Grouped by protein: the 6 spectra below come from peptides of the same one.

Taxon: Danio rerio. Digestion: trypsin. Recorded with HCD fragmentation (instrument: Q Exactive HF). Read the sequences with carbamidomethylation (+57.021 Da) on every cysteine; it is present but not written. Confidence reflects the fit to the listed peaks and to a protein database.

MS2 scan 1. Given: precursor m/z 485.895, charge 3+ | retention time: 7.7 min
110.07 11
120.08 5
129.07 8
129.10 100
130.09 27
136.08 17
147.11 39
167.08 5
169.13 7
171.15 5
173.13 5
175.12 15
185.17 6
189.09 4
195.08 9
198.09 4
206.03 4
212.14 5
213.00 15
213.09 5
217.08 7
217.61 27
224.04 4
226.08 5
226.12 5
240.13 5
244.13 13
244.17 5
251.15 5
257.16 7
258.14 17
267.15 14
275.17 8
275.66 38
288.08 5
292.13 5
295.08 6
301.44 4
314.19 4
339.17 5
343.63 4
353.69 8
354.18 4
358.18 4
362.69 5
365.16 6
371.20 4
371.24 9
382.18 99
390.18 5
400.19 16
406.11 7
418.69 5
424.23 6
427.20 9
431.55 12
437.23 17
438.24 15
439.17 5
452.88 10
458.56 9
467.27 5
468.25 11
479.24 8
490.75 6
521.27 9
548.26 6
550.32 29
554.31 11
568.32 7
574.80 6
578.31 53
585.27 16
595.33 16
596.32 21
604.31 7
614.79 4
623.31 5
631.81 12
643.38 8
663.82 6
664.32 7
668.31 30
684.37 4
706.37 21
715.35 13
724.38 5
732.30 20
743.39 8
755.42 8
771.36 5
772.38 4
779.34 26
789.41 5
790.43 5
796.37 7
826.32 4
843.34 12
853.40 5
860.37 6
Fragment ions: 147.11: y1 +K, 275.17: y2 +Q, 438.24: y3 +Y, 585.27: y4 +M(ox), 732.30: y5 +M(ox), 860.37: y6 +Q, 663.82: y10 2+, 400.19: b3 +ENR, 596.32: b5 +PV, 724.38: b6 +Q, 362.69: b6 2+, 129.10: y1-H2O, 130.09: y1-NH3, 257.16: y2-H2O, 258.14: y2-NH3, 521.27: y4-CH4SO, 668.31: y5-CH4SO, 796.37: y6-CH4SO, 843.34: y6-NH3, 226.08: b2-H2O, 382.18: b3-H2O, 479.24: b4-H2O, 578.31: b5-H2O, 706.37: b6-H2O, 353.69: b6-H2O 2+, 354.18: b6-NH3 2+, 853.40: b7-H2O, 427.20: b7-H2O 2+, 568.32: a5, 439.17: internal M(ox)YQ, 467.27: internal NRPV, 136.08: Y immonium
Proposed sequence: ENRPVQM(ox)M(ox)YQK
Confidence: very high

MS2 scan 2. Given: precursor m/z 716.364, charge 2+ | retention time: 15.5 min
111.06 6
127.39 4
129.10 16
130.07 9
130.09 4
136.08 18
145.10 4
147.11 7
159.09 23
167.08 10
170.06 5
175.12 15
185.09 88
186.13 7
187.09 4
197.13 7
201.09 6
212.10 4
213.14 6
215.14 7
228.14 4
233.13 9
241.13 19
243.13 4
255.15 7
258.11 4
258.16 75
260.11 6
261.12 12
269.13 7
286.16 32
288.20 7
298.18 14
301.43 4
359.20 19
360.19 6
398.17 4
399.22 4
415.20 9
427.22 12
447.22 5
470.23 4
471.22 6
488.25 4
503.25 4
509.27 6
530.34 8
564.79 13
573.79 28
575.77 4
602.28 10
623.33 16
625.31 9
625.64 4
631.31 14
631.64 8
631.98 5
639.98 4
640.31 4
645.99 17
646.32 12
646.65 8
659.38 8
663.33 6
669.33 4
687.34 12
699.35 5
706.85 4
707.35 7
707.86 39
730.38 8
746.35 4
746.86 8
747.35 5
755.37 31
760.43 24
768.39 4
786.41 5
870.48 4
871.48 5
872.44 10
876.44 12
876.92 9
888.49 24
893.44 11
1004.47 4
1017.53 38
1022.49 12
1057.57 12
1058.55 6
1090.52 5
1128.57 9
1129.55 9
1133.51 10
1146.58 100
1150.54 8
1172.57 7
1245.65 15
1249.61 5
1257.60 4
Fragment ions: 175.12: y1 +R, 288.20: y2 +I, 530.34: y4 +NK, 659.38: y5 +E, 760.43: y6 +T, 888.49: y7 +Q, 1017.53: y8 +E, 509.27: y8 2+, 1146.58: y9 +E, 573.79: y9 2+, 1245.65: y10 +V, 623.33: y10 2+, 286.16: b2 +WV, 415.20: b3 +E, 1257.60: b10, 870.48: y7-H2O, 871.48: y7-NH3, 1128.57: y9-H2O, 1129.55: y9-NH3, 564.79: y9-H2O 2+, 258.16: a2, 707.35: precursor-H2O 2+, 707.86: precursor-NH3 2+, 258.11: internal EQ, 159.09: W immonium
Proposed sequence: WVEEQTENKIR
Confidence: very high

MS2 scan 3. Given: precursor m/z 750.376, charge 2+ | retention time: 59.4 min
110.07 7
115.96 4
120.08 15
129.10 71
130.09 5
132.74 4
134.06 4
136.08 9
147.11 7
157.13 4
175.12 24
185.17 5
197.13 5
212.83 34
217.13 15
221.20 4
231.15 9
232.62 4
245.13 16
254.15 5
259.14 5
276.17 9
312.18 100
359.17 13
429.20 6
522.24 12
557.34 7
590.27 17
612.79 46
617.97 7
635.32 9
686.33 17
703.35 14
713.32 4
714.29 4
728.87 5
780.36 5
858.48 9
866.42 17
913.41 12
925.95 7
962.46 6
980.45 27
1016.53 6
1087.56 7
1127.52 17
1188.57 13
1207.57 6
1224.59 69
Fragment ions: 175.12: y1 +R, 312.18: y2 +H, 590.27: y4 +YD, 703.35: y5 +I, 866.42: y6 +Y, 980.45: y7 +N, 1127.52: y8 +F, 1224.59: y9 +P, 612.79: y9 2+, 686.33: y10 2+ +F, 276.17: b2 +KF, 1188.57: b9, 962.46: y7-H2O, 1207.57: y9-NH3, 259.14: b2-NH3, 780.36: b6-NH3, 217.13: internal FP-CO, 245.13: internal FP, 359.17: internal PFN, 522.24: internal PFNY, 635.32: internal PFNYI, 110.07: H immonium, 120.08: F immonium, 136.08: Y immonium
Proposed sequence: KFPFNYIYDHR
Confidence: very high

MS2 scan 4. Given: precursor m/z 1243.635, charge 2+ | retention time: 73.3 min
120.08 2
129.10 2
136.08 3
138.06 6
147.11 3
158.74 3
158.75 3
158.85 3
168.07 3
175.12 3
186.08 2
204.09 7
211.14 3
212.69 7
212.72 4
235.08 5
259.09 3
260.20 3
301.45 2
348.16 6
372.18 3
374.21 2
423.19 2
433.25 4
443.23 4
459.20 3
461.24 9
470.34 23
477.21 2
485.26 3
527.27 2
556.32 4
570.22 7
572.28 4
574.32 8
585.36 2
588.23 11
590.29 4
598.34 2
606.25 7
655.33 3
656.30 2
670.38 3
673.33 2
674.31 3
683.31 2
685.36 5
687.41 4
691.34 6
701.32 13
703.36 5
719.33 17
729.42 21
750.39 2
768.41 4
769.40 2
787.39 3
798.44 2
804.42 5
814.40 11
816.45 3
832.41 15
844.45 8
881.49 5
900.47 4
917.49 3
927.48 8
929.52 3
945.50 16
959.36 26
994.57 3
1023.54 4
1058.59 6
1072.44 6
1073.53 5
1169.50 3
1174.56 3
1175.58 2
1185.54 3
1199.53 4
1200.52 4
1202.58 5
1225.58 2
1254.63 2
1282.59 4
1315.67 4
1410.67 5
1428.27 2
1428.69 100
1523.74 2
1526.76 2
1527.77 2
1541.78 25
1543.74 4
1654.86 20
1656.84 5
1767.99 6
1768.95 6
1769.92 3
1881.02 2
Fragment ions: 147.11: y1 +K, 260.20: y2 +L, 470.34: y4 +PL, 585.36: y5 +D, 729.42: y7 +GS, 844.45: y8 +D, 1202.58: y11 +ETQ, 1428.69: y13 +PE, 1541.78: y14 +L, 1654.86: y15 +L, 1881.02: y17 +LI, 259.09: b2 +EE, 372.18: b3 +L, 606.25: b5 +SM(ox), 719.33: b6 +L, 832.41: b7 +I, 945.50: b8 +L, 1058.59: b9 +L, 129.10: y1-H2O, 1410.67: y13-H2O, 1523.74: y14-H2O, 588.23: b5-H2O, 655.33: b6-CH4SO, 701.32: b6-H2O, 768.41: b7-CH4SO, 814.40: b7-H2O, 927.48: b8-H2O, 691.34: a6, 804.42: a7, 211.14: internal LP, 235.08: internal SM(ox), 348.16: internal LSM(ox), 374.21: internal M(ox)LI, 461.24: internal LSM(ox)L, 477.21: internal ELSM(ox)
Proposed sequence: EELSM(ox)LILLPEETQDGSDPLLK
Confidence: very high

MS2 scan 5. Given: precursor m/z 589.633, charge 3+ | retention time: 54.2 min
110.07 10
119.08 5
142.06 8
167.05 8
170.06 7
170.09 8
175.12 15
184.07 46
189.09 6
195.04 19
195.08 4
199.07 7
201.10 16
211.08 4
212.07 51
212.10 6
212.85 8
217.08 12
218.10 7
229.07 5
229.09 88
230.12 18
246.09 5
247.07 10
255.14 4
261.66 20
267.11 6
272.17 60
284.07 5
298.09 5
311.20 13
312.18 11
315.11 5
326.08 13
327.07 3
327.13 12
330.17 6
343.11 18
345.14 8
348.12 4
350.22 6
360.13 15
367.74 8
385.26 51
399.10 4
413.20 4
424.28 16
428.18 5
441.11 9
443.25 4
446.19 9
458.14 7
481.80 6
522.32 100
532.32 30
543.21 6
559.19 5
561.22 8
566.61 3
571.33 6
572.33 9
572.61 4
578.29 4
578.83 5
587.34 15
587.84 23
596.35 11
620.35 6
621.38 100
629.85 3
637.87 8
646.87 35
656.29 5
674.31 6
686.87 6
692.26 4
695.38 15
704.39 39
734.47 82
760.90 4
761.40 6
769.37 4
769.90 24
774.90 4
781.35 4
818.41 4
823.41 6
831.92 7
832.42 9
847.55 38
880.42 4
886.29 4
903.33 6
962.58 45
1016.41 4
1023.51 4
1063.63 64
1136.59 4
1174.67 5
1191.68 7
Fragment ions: 175.12: y1 +R, 272.17: y2 +P, 385.26: y3 +L, 522.32: y4 +H, 261.66: y4 2+, 621.38: y5 +V, 311.20: y5 2+, 734.47: y6 +I, 367.74: y6 2+, 847.55: y7 +I, 424.28: y7 2+, 962.58: y8 +D, 481.80: y8 2+, 1063.63: y9 +T, 532.32: y9 2+, 1191.68: y10 +Q, 596.35: y10 2+, 646.87: y11 2+ +T, 704.39: y12 2+ +D, 769.90: y13 2+ +M, 229.09: b2 +NN, 360.13: b3 +M, 255.14: y2-NH3, 1174.67: y10-NH3, 587.34: y10-H2O 2+, 587.84: y10-NH3 2+, 637.87: y11-H2O 2+, 695.38: y12-H2O 2+, 760.90: y13-H2O 2+, 818.41: y14-NH3 2+, 211.08: b2-H2O, 212.07: b2-NH3, 343.11: b3-NH3, 458.14: b4-NH3, 559.19: b5-NH3, 903.33: b8-NH3, 1016.41: b9-NH3, 201.10: a2, 189.09: internal DT-CO, 199.07: internal DT-H2O, 217.08: internal DT, 218.10: internal NM-CO, 230.12: internal TQ, 246.09: internal NM, 247.07: internal MD, 327.13: internal DTQ-H2O, 330.17: internal TDI, 345.14: internal DTQ, 348.12: internal MDT, 350.22: internal IVH, 443.25: internal TDII, 446.19: internal DTQT, 110.07: H immonium, 761.40: y13-H2O 2+ 13C
Proposed sequence: NNMDTQTDIIVHLPR
Confidence: very high

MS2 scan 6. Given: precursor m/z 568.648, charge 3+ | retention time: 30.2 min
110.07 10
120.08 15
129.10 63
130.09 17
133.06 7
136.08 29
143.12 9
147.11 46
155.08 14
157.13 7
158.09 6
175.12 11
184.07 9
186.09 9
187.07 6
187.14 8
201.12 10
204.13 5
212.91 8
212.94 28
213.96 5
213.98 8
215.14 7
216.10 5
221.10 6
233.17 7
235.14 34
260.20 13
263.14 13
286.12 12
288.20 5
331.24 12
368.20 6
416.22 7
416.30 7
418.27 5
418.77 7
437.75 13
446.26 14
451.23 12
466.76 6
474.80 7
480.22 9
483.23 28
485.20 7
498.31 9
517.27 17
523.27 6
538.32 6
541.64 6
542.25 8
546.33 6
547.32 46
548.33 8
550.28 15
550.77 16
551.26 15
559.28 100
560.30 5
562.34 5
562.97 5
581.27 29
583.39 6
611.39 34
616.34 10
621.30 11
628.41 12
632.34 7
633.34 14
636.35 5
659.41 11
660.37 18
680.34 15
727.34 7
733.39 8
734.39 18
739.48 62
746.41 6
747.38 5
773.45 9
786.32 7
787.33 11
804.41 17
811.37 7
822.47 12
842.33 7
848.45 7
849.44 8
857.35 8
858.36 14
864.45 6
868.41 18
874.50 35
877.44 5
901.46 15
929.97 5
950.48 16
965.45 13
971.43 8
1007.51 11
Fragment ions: 175.12: y1 +R, 480.22: y4 +GM(ox)T, 581.27: y5 +T, 680.34: y6 +V, 811.37: y7 +M, 868.41: y8 +G, 965.45: y9 +P, 483.23: y9 2+, 660.37: y12 2+ +LLK, 498.31: b4, 611.39: b5 +L, 739.48: b6 +K, 418.77: b7 2+ +P, 562.34: b10 2+ +GMV, 158.09: y1-NH3, 517.27: y5-CH4SO, 616.34: y6-CH4SO, 747.38: y7-CH4SO, 804.41: y8-CH4SO, 901.46: y9-CH4SO, 451.23: y9-CH4SO 2+, 368.20: b3-NH3, 583.39: a5, 547.32: precursor-CH4SO 3+, 562.97: precursor-NH3 3+, 286.12: internal PGM
Proposed sequence: IRDLLKPGMVTGM(ox)TR
Confidence: very high

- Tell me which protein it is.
  Leukocyte elastase inhibitor isoform X1 (serpinb1, A0AC58I2K6).

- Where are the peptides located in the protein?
  WVEEQTENKIR (135-145), IRDLLKPGMVTGMTR (144-158), ENRPVQMMYQK (191-201), KFPFNYIYDHR (203-213), EELSMLILLPEETQDGSDPLLK (224-245), NNMDTQTDIIVHLPR (262-276).

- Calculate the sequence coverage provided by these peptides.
  They account for 83 of the protein's 380 residues (22%).